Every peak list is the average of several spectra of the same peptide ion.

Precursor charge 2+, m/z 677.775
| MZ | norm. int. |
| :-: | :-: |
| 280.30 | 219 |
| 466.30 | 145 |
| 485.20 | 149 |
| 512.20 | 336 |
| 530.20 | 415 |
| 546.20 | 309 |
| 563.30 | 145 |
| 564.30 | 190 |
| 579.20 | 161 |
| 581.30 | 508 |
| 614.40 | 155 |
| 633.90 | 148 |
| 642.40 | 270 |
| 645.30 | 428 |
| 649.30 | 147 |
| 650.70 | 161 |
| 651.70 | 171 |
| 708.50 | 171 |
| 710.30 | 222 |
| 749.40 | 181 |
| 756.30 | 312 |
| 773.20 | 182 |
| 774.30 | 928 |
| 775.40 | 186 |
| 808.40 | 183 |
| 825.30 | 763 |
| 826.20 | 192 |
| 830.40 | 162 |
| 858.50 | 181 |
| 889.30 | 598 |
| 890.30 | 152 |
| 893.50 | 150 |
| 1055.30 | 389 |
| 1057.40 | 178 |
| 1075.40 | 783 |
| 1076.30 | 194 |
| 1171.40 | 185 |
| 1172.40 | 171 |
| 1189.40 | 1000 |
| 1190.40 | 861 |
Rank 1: AVETEDEDWNF - very high, 99%
Modifications: none | Molecular formula: C59H79N13O24 | Share of listed intensity explained: 74% | Taxon: Escherichia coli
Fragment assignments:
280.30 y2
466.30 y3
512.20 b5-H2O
530.20 b5
563.30 y4-H2O
581.30 y4
645.30 b6
710.30 y5
756.30 b7-H2O
774.30 b7
775.40 b7 isotope
825.30 y6
826.20 y6 isotope
889.30 b8
890.30 b8 isotope
1055.30 y8
1057.40 b9-H2O
1075.40 b9
1076.30 b9 isotope
1171.40 b10-H2O
1189.40 b10
1190.40 b10 isotope

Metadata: The sample material stems from Escherichia coli. The spectra were recorded with CID fragmentation. MS2 resolution: low (0.5 m/z tolerance).